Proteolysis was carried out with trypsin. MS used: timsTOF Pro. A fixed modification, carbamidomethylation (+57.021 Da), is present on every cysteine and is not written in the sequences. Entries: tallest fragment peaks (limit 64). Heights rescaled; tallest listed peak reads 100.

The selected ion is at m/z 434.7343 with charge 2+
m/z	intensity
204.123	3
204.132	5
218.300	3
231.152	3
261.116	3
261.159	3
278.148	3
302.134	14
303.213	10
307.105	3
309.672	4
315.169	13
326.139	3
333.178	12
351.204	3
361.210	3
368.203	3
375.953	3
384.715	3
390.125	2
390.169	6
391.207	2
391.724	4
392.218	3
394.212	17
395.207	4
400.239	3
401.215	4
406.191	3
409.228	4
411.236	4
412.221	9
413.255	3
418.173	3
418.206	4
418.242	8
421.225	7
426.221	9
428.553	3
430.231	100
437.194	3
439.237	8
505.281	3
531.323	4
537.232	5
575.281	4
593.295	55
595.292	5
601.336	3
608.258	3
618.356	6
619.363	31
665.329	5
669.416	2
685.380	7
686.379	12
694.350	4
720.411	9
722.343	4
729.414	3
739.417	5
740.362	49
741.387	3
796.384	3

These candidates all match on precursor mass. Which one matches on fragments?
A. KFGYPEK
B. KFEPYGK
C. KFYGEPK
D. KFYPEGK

KFYPEGK, option D. The number of matched b and y ions is 3 for A, 5 for B, 5 for C and 8 for D.

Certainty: 99%
Ion assignments:
204.132,y2
333.178,y3
430.231,y4
593.295,y5
740.362,y6
439.237,b3
665.329,b5
722.343,b6
315.169,y3-H2O
412.221,y4-H2O
575.281,y5-H2O
421.225,b3-H2O
411.236,a3
426.221,precursor-NH3++
390.169,int(YPE)
537.232,int(FYPE)